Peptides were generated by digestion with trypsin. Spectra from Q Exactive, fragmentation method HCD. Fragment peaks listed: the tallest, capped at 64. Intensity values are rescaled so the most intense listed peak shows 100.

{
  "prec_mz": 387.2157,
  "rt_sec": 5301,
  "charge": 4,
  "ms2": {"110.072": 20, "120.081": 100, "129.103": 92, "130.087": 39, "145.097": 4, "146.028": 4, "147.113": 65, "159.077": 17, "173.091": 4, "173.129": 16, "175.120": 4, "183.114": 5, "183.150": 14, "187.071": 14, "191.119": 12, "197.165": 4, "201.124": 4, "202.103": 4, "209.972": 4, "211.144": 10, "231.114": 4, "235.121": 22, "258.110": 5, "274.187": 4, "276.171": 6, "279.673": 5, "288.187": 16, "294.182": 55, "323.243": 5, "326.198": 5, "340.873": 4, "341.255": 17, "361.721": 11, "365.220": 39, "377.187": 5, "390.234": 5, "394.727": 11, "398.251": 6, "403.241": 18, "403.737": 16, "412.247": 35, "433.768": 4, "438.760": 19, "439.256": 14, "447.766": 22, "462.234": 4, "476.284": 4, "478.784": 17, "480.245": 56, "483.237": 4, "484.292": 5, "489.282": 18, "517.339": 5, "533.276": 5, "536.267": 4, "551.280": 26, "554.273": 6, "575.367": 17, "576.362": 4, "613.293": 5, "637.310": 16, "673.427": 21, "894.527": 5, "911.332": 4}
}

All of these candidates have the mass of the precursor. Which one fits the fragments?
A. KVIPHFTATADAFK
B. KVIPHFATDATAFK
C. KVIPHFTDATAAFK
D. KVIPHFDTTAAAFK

Choose A, KVIPHFTATADAFK.

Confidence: firm
Explained peaks: H immonium 110.072; F immonium 120.081; y1-H2O 129.103; y1-NH3 130.087; internal-TA-CO 145.097; y1 147.113; internal-AD-CO 159.077; internal-TA 173.091; y3++ 183.114; internal-AD 187.071; b2-NH3 211.144; internal-PH 235.121; internal-ADA 258.110; y2-H2O 276.171; b5-NH3++ 279.673; b5++ 288.187; y2 294.182; b3-H2O 323.243; b3 341.255; b6++ 361.721; y3 365.220; b7-H2O++ 403.241; b7-NH3++ 403.737; b7++ 412.247; b8-H2O++ 438.760; b8-NH3++ 439.256; b8++ 447.766; y4-H2O 462.234; y4 480.245; internal-PHFT 483.237; b9-H2O++ 489.282; y5-H2O 533.276; y5 551.280; internal-PHFTA 554.273; b5 575.367; b8 894.527